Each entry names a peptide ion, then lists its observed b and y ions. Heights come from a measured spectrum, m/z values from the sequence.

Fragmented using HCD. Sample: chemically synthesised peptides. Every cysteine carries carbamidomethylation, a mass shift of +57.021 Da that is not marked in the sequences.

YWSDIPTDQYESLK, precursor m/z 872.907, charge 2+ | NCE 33
<peaks>
147.113 | 40 "y1"
260.197 | 20 "y2"
347.229 | 70 "y3"
350.150 | 550 "b2"
437.182 | 60 "b3"
476.271 | 70 "y4"
540.764 | 60 "y9(2+)"
552.209 | 240 "b4"
639.335 | 100 "y5"
665.293 | 50 "b5"
767.393 | 100 "y6"
882.420 | 40 "y7"
983.468 | 50 "y8"
1080.521 | 1000 "y9"
1193.605 | 80 "y10"
1308.632 | 50 "y11"
1395.664 | 210 "y12"
</peaks>

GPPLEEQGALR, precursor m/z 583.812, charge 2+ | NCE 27
<peaks>
155.081 | 370 "b2"
175.119 | 40 "y1"
252.134 | 130 "b3"
288.203 | 20 "y2"
359.240 | 10 "y3"
365.218 | 60 "b4"
416.262 | 80 "y4"
494.261 | 70 "b5"
506.775 | 190 "y9(2+)"
544.320 | 80 "y5"
555.301 | 160 "y10(2+)"
623.304 | 30 "b6"
673.363 | 180 "y6"
751.362 | 20 "b7"
802.405 | 250 "y7"
915.489 | 140 "y8"
1012.542 | 1000 "y9"
</peaks>

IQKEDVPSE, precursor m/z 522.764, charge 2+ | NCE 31
<peaks>
148.060 | 190 "y1"
235.092 | 190 "y2"
242.150 | 190 "b2"
332.145 | 1000 "y3"
357.195 | 20 "b6(2+)"
370.245 | 20 "b3"
405.721 | 30 "b7(2+)"
431.214 | 40 "y4"
449.237 | 20 "b8(2+)"
466.222 | 10 "y8(2+)"
499.287 | 30 "b4"
614.314 | 90 "b5"
713.383 | 360 "b6"
803.378 | 220 "y7"
810.436 | 20 "b7"
897.468 | 40 "b8"
931.437 | 80 "y8"
</peaks>

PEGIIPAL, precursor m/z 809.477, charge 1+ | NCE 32
<peaks>
203.139 | 10 "y2"
227.103 | 140 "b2"
284.124 | 340 "b3"
300.192 | 240 "y3"
397.208 | 1000 "b4"
413.276 | 90 "y4"
510.292 | 330 "b5"
607.345 | 20 "b6"
678.382 | 20 "b7"
</peaks>

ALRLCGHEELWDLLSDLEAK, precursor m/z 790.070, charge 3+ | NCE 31
<peaks>
147.113 | 90 "y1"
218.150 | 150 "y2"
341.230 | 20 "b3"
347.193 | 50 "y3"
404.716 | 180 "b7(2+)"
454.314 | 20 "b4"
460.277 | 100 "y4"
469.237 | 320 "b8(2+)"
533.759 | 1000 "b9(2+)"
575.304 | 60 "y5"
590.301 | 510 "b10(2+)"
614.344 | 40 "b5"
662.336 | 230 "y6"
671.366 | 60 "b6"
683.340 | 110 "b11(2+)"
740.854 | 580 "b12(2+)"
775.420 | 190 "y7"
797.396 | 200 "b13(2+)"
808.425 | 110 "b7"
849.423 | 10 "y14(2+)"
853.938 | 60 "b14(2+)"
888.504 | 180 "y8"
897.454 | 20 "b15(2+)"
937.467 | 50 "b8"
954.967 | 80 "b16(2+)"
1003.531 | 250 "y9"
1011.509 | 20 "b17(2+)"
1014.491 | 20 "y17(2+)"
1066.510 | 50 "b9"
1076.031 | 20 "b18(2+)"
1111.549 | 20 "b19(2+)"
1179.594 | 70 "b10"
1189.610 | 220 "y10"
1302.694 | 60 "y11"
1431.737 | 30 "y12"
</peaks>

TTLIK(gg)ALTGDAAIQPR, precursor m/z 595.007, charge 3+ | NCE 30
<peaks>
203.103 | 570 "b2"
257.161 | 60 "y4(2+)"
272.172 | 410 "y2"
292.679 | 50 "y5(2+)"
316.187 | 240 "b3"
400.230 | 590 "y3"
428.269 | 80 "b7(2+)"
429.271 | 160 "b4"
513.314 | 750 "y4"
584.352 | 810 "y5"
600.335 | 40 "b11(2+)"
655.389 | 510 "y6"
671.409 | 70 "b5"
677.875 | 610 "y12(2+)"
734.418 | 340 "y13(2+)"
742.446 | 120 "b6"
770.416 | 310 "y7"
790.960 | 190 "y14(2+)"
827.437 | 1000 "y8"
855.530 | 100 "b7"
928.485 | 780 "y9"
1041.569 | 330 "y10"
1112.606 | 380 "y11"
1128.626 | 40 "b10"
</peaks>

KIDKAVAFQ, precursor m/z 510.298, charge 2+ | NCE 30
<peaks>
147.076 | 1000 "y1"
242.186 | 58 "b2"
294.145 | 493 "y2"
357.213 | 87 "b3"
363.729 | 14 "b7(2+)"
365.182 | 72 "y3"
437.263 | 87 "b8(2+)"
485.308 | 43 "b4"
535.287 | 29 "y5"
556.345 | 58 "b5"
655.414 | 203 "b6"
663.382 | 43 "y6"
726.451 | 304 "b7"
778.409 | 232 "y7"
873.519 | 449 "b8"
891.493 | 188 "y8"
</peaks>

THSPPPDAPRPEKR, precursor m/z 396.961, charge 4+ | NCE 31
<peaks>
175.119 | 180 "y1"
212.103 | 20 "b4(2+)"
239.114 | 90 "b2"
260.629 | 20 "b5(2+)"
303.214 | 220 "y2"
326.146 | 130 "b3"
355.865 | 20 "y9(3+)"
391.735 | 200 "y6(2+)"
423.199 | 190 "b4"
427.254 | 680 "y7(2+)"
484.767 | 470 "y8(2+)"
520.251 | 80 "b5"
529.309 | 70 "y4"
533.294 | 1000 "y9(2+)"
581.820 | 60 "y10(2+)"
732.331 | 10 "b7"
</peaks>

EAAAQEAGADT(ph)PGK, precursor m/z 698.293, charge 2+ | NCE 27
<peaks>
147.113 | 50 "y1"
201.087 | 210 "b2"
272.124 | 430 "b3"
301.187 | 300 "y3"
343.161 | 160 "b4"
471.220 | 200 "b5"
482.201 | 120 "y4"
527.216 | 170 "y10(2+)"
562.735 | 70 "y11(2+)"
597.228 | 100 "y5"
598.253 | 120 "y12(2+)"
600.262 | 150 "b6"
633.772 | 60 "y13(2+)"
668.265 | 150 "y6"
671.299 | 110 "b7"
725.287 | 1000 "y7"
796.324 | 910 "y8"
925.366 | 740 "y9"
1053.425 | 190 "y10"
1124.462 | 420 "y11"
1195.499 | 180 "y12"
</peaks>